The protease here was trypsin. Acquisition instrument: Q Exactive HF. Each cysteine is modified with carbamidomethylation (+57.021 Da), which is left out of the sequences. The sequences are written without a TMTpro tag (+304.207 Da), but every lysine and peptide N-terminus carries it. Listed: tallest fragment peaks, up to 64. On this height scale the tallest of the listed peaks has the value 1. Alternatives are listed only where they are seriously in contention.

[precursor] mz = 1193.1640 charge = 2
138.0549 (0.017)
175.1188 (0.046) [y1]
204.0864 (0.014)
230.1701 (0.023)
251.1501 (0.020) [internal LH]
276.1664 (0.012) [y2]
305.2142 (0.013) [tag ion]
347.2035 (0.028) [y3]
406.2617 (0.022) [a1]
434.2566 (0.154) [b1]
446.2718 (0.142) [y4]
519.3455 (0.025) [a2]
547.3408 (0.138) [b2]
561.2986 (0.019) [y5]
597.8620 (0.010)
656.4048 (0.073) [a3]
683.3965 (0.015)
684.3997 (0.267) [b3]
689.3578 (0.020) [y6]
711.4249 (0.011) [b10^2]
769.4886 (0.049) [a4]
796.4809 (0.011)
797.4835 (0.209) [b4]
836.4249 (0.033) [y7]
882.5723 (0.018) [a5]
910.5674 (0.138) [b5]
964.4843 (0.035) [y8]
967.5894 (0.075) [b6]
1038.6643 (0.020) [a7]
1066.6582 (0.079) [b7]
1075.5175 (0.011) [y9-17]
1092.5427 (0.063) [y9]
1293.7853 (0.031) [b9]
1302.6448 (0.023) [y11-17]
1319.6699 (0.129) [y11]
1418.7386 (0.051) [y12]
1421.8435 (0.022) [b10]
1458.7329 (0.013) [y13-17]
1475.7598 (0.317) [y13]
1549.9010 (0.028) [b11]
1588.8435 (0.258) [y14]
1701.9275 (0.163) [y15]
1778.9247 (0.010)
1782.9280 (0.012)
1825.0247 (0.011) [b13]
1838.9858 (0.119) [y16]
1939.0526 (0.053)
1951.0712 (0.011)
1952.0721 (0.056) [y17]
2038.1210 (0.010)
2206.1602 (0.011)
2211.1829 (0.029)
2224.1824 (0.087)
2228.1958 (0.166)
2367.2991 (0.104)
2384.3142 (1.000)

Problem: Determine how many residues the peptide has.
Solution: 18 residues long.

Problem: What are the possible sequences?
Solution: ELHLLGVQVQQFQDVATR (confident, 99%)

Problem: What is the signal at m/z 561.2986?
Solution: m/z 561.2986 corresponds to y5, i.e. the last 5 residues (DVATR), charge 1+.

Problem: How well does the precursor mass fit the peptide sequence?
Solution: Against the calculated m/z of 1193.1641, the error is -0.1 ppm.

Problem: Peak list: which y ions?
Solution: y1, y2, y3, y4, y5, y6, y7, y8, y9, y11, y12, y13, y14, y15, y16 and y17.

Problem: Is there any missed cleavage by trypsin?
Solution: No missed cleavages.